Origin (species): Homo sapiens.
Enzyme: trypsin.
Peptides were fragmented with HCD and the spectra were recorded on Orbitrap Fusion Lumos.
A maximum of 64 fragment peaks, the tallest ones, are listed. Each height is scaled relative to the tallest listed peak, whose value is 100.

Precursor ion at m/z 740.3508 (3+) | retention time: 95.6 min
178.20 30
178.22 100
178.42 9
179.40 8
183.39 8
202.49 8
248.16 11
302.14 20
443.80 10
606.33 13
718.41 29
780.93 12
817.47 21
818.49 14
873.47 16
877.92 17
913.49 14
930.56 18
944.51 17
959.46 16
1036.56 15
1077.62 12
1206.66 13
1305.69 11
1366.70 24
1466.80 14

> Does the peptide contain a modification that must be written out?
Yep: carbamidomethylation on C5, carbamidomethylation on C8 and a diglycine remnant of ubiquitin on K13.

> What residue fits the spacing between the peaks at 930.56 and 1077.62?
Taking the difference yields 147.06, in agreement with phenylalanine (F), residue mass 147.07.

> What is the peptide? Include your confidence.
SDVYC[+57.0215]EVC[+57.0215]EFLVK[+114.0429]EVTK (confidence 0.99)

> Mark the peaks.
y2 at 248.16; y5 at 718.41; y6 at 817.47; y7 at 930.56; y8 at 1077.62; y9 at 1206.66; y10 at 1366.70; y13 2+ at 877.92; y14 2+ at 959.46; b3 at 302.14

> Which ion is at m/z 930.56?
m/z 930.56: y7, the last 7 residues (LVKEVTK), charge 1+.

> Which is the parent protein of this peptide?
Prosaposin (PSAP, P07602), residues 311 to 327.

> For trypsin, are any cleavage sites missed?
No missed sites.

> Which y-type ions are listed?
y2, y5, y6, y7, y8, y9, y10, y13 and y14.